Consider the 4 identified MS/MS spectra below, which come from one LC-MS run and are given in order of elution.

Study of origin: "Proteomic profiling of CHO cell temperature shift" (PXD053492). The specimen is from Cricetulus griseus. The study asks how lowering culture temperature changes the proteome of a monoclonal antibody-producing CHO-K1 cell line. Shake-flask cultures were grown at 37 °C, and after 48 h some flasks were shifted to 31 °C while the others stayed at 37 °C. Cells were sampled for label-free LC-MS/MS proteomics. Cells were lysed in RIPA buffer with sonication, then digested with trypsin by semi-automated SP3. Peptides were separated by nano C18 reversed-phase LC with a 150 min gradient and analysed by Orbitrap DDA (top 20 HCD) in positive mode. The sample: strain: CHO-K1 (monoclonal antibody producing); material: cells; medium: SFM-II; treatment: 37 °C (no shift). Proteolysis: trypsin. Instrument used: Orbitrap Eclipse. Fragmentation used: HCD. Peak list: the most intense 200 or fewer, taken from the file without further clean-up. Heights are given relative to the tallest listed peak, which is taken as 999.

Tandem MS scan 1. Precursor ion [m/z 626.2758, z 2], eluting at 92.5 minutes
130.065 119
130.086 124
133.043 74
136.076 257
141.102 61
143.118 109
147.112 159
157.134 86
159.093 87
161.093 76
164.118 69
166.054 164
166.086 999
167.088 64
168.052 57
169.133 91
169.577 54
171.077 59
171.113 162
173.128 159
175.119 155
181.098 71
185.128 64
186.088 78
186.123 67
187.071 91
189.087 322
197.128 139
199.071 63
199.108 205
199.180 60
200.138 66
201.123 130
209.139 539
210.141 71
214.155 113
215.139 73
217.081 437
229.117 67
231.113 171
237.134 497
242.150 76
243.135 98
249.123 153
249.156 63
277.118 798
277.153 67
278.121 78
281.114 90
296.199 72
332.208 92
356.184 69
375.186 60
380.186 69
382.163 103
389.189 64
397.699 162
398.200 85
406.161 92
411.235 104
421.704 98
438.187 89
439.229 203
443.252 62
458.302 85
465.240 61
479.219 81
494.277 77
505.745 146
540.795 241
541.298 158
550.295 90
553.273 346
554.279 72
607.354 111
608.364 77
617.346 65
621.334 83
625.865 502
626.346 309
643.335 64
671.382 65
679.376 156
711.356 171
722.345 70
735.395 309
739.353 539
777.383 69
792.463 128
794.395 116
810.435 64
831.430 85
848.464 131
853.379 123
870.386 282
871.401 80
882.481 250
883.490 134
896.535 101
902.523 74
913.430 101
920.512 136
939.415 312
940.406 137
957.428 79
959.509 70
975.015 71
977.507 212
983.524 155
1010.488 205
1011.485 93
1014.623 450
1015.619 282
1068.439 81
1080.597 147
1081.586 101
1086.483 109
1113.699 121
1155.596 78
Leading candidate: STLHNWMSEF
Estimated confidence: confident, 99%
Calculated mass: 1250.5390 Da
Precursor error: -1.6 ppm
Backbone bonds with an ion: 7 of 9
Annotated peaks:
166.086,y1
382.163,y3
189.087,b2
439.229,b4
553.273,b5
739.353,b6
870.386,b7
957.428,b8
479.219,b8++
1086.483,b9
277.118,y2-H2O
171.077,b2-H2O
853.379,b7-NH3
939.415,b8-H2O
940.406,b8-NH3
1068.439,b9-H2O
161.093,a2
411.235,a4
711.356,a6
438.187,HNW internal
159.093,immonium W
167.088,y1 M+1
278.121,y2-H2O M+1
554.279,b5 M+1

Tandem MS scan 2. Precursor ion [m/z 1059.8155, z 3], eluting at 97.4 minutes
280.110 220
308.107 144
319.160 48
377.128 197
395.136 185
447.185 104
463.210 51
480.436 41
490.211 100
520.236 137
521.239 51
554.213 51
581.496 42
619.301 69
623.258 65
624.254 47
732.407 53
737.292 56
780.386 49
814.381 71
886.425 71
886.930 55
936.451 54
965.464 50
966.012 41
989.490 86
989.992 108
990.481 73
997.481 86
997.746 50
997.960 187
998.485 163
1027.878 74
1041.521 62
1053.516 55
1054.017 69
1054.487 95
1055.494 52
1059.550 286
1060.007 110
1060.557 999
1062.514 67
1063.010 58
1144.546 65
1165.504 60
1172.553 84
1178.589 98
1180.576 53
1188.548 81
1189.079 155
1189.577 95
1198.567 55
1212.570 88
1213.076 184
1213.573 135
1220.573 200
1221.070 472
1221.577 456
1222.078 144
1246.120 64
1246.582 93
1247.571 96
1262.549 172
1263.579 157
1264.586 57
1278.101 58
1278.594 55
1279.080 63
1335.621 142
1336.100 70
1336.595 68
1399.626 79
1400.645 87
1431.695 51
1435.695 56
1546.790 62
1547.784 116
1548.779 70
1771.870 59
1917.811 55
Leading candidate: C(+57.02)FSIDNPGYEPEVVAVHPGGDM(+15.99)VAVGGSDGK isolated at M+1
Estimated confidence: fairly confident, 90%
Calculated mass: 3175.4227 Da
Backbone bonds with an ion: 13 of 30
Protein's organism: Cricetulus griseus
Annotated peaks:
319.160,y3
463.210,y5
520.236,y6
619.301,y7
936.451,y10
1165.504,y13
1262.549,y14
1399.626,y15
997.481,y21++
1220.573,y25++
308.107,b2
395.136,b3
623.258,b5
737.292,b6
1198.567,y14-CH4SO
1335.621,y15-CH4SO
377.128,b3-H2O
490.211,b4-H2O
997.960,b18-NH3++
1054.487,b20-H2O++
280.110,a2
447.185,PGYE internal
521.239,y6 M+1
1221.070,y25++ M+1
1221.577,y25++ M+2
1222.078,y25++ M+3

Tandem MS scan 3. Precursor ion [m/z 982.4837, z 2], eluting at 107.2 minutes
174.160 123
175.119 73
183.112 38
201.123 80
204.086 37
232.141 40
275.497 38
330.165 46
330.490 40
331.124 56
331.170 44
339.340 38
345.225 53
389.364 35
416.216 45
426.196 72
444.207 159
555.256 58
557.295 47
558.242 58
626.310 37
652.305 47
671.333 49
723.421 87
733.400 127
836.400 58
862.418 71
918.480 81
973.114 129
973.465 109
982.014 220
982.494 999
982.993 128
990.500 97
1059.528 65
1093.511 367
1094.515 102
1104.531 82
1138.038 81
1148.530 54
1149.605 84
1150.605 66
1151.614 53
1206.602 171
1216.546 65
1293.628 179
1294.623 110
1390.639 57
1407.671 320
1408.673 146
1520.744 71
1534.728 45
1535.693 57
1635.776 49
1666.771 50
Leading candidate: ISGADINSICQESGMLAVR
Estimated confidence: confident, 99%
Calculated mass: 1962.9503 Da
Precursor error: +1.3 ppm
Backbone bonds with an ion: 11 of 18
Annotated peaks:
175.119,y1
345.225,y3
733.400,y7
990.500,y9
1093.511,y10
1206.602,y11
1293.628,y12
1407.671,y13
1520.744,y14
1635.776,y15
201.123,b2
444.207,b5
557.295,b6
671.333,b7
1390.639,y13-NH3
183.112,b2-H2O
426.196,b5-H2O
416.216,a5
331.124,SGAD internal
1094.515,y10 M+1
1294.623,y12 M+1
1408.673,y13 M+1

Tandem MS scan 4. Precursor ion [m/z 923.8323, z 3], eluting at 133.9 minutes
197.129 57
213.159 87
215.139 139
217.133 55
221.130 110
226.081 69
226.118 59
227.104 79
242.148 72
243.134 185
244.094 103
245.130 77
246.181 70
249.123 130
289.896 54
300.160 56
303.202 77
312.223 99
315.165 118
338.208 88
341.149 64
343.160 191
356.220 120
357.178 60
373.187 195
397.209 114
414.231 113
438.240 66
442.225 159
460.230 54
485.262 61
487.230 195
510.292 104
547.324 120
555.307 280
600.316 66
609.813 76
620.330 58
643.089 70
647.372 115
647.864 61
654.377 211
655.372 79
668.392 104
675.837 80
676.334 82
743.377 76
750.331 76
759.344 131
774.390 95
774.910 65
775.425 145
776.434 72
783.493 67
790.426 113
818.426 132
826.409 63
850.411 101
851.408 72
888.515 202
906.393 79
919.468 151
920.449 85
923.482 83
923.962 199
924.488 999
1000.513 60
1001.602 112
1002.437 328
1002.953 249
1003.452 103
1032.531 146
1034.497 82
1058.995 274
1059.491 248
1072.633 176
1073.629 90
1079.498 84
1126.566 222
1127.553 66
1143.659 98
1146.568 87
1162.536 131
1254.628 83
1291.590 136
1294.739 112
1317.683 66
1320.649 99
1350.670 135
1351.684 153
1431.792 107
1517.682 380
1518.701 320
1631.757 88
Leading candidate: ELILEGNDIELVSNSAALIQQATTVK
Estimated confidence: fairly confident, 90%
Calculated mass: 2768.4808 Da
Precursor error: -2.1 ppm
Backbone bonds with an ion: 12 of 25
Annotated peaks:
246.181,y2
647.372,y6
775.425,y7
888.515,y8
1001.602,y9
1072.633,y10
1143.659,y11
1431.792,y14
243.134,b2
356.220,b3
655.372,b6
1126.566,b10
338.208,b3-H2O
215.139,a2
776.434,y7 M+1
1073.629,y10 M+1